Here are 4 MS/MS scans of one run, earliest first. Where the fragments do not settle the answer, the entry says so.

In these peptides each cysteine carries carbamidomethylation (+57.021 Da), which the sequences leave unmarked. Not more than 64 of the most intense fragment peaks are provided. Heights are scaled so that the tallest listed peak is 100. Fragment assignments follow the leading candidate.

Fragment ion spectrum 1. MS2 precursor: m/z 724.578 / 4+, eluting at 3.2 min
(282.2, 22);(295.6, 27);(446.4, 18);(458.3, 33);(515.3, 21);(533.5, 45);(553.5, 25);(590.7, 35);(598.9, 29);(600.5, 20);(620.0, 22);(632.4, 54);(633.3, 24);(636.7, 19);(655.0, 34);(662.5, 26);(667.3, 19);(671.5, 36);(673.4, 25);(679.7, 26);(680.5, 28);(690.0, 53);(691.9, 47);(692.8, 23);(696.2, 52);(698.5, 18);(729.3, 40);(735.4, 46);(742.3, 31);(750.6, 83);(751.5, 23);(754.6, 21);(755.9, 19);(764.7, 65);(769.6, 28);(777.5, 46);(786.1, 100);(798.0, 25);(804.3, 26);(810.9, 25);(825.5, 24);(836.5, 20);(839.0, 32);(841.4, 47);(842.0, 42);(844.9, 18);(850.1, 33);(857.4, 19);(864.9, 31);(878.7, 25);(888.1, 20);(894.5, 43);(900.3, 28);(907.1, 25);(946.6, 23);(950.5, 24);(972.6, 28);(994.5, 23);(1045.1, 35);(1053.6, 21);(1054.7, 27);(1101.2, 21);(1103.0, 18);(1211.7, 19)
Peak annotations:
458.3 → y4
632.4 → y6 +SS
671.5 → y12^2
750.6 → y14^2 +AS
786.1 → y15^2 +A
850.1 → y16^2 +Q
878.7 → y17^2 +G
907.1 → y18^2 +G
950.5 → y19^2 +S
894.5 → y27^3
636.7 → b20^3
1054.7 → b22^2 +Q[Deamidated]A
864.9 → b27^3
690.0 → b15-H2O^2
633.3 → y6+i
Candidate: QSGTPHAETSSGGQAASSHEQ[Deamidated]ARSSPGER, more likely than not; QSGTPHAETSSGGQAASSHEQAR[Deamidated]SSPGER, less likely
The fragments leave the site open.

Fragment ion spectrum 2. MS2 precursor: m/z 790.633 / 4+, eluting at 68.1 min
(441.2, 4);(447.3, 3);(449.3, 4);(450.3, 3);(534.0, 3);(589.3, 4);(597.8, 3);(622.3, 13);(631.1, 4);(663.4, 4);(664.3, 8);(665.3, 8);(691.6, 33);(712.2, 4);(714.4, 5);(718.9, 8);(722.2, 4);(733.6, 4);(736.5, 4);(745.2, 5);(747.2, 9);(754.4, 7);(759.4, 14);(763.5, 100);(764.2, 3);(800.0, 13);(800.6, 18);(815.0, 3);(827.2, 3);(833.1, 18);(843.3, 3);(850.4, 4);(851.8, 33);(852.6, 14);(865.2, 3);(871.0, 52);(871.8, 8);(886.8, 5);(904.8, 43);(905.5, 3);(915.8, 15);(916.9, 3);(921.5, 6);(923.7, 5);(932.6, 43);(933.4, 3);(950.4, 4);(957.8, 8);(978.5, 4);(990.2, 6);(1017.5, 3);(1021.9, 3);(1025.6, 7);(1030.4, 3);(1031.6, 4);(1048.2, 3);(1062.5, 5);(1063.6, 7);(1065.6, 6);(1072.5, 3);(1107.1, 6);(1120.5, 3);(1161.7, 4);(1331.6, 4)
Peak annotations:
1063.6 → y10
932.6 → y17^2
622.3 → y17^3
1025.6 → y19^2 +AD
1107.1 → y20^2 +Y
800.0 → y22^3 +SP
833.1 → y23^3 +V
851.8 → y24^3 +G
871.0 → y25^3 +G
904.8 → y26^3 +T
449.3 → b3 +[Formyl]-FLC
664.3 → b6 +TGG
763.5 → b7 +V
850.4 → b8 +S
1161.7 → y11-NH3
589.3 → b5-H2O
Candidate: [Formyl]-FLCTGGVSPYADPNTCRGDSGGPLIVHKR, highly likely
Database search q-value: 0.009

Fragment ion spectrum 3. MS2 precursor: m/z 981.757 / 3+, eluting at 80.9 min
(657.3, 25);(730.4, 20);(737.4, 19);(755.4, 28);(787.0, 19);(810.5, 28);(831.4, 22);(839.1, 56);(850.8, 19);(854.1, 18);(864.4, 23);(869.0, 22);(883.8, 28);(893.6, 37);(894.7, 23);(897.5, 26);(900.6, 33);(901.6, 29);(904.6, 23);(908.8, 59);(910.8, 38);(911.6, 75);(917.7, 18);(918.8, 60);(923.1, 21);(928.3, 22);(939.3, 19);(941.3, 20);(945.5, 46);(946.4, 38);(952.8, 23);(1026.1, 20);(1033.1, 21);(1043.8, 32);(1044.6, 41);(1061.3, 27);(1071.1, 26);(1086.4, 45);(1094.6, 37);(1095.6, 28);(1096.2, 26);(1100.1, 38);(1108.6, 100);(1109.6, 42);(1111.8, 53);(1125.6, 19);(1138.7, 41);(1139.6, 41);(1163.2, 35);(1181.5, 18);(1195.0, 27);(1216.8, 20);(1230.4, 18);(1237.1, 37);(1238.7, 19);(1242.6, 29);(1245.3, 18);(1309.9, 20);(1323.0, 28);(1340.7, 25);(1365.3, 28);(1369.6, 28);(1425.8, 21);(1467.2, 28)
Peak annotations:
730.4 → y5
831.4 → y6 +T
945.5 → y7 +N
1108.6 → y8 +Y
1425.8 → y10 +W[Dioxidation]V
1044.6 → y16^2
755.4 → b7
869.0 → b15^2
918.8 → b16^2 +V
1181.5 → b20^2
928.3 → y7-NH3
737.4 → b7-H2O
1109.6 → y8+i
Candidate: SHSTQTLTCNSDGEW[Dioxidation]VYNTFCIYK, about even

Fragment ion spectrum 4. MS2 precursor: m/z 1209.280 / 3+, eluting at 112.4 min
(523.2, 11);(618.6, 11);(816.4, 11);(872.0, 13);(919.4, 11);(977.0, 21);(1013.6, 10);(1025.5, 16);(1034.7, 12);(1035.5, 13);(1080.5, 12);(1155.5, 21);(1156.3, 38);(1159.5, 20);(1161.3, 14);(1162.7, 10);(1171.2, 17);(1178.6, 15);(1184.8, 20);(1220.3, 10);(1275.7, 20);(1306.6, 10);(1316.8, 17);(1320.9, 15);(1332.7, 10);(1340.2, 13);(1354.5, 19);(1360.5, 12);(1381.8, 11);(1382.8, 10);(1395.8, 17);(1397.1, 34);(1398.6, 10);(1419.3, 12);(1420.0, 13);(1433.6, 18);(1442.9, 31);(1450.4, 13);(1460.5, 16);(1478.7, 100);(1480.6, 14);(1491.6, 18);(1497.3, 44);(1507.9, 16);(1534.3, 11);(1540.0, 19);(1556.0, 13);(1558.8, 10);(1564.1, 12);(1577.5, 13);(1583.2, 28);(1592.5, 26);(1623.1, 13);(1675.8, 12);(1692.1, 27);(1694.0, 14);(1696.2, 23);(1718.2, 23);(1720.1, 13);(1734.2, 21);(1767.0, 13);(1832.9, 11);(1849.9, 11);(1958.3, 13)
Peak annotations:
1034.7 → y9
1162.7 → y10 +K
1275.7 → y11 +L
1332.7 → y12 +G
1696.2 → y15 +SFQ[Deamidated]
1767.0 → y16 +A
1155.5 → y21^2
1397.1 → y25^2
1478.7 → y26^2 +Y
1692.1 → y30^2
1171.2 → y31^3 +K
1316.8 → b11
1354.5 → b24^2
1534.3 → b27^2 +NVF
Candidate: DKAQNLYQELLTQEGQASFQ[Deamidated]GLKDNVFDGLVR, less likely; DKAQNLYQELLTQ[Deamidated]EGQASFQGLKDNVFDGLVR, less likely; DKAQNLYQELLTQEGQ[Deamidated]ASFQGLKDNVFDGLVR, less likely
The fragments leave the site open.

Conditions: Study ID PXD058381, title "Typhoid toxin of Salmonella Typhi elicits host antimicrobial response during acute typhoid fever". The biological source of the sample is Homo sapiens. Recorded for this sample: material: blood plasma, immunodepleted of 14 abundant proteins. The enzyme used for digestion was trypsin. MS/MS on LTQ Orbitrap Elite, fragmentation by CID. Fragments were measured at unit resolution, so match them within 0.5 m/z.